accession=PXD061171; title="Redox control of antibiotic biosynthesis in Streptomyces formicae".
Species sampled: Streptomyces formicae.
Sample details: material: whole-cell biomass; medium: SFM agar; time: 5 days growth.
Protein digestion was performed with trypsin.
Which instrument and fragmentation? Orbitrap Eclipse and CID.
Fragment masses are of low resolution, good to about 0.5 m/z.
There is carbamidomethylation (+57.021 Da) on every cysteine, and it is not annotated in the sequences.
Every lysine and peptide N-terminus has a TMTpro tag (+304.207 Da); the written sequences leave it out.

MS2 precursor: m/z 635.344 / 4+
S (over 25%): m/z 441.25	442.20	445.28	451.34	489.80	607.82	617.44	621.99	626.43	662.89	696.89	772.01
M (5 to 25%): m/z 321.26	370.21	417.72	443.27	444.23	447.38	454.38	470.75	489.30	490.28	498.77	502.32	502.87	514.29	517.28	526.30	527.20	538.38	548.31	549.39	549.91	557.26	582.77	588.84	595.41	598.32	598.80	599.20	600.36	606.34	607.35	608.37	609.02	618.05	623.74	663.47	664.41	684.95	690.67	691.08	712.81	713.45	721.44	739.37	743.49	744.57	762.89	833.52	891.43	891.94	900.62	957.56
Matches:
1) VIFSSSATNLTSDTASGGSK (0.99)
Modified residues: only the fixed ones
Molecular formula: C96[13C]14H182N24[15N]4O39
Cleavages seen: 8 of 19
Protein match: Uncharacterized protein (KY5_6637c, A0A291QJN8)
Observed mass: 2537.347 Da
Residues the ladder does not order: V1-I2, F3-A7, T8-L10, S12-A15, S16-G17
Matched peaks: 451.34 y1; 538.38 y2; 595.41 y3; 739.37 y5; 607.82 y10^2; 772.01 y13^2; 517.28 b2; 662.89 b10^2; 713.45 b11^2; 900.62 b15^2; 598.80 y10-H2O^2; 489.30 a2; 664.41 b3 or y11^2; 721.44 y12^2 or y5-H2O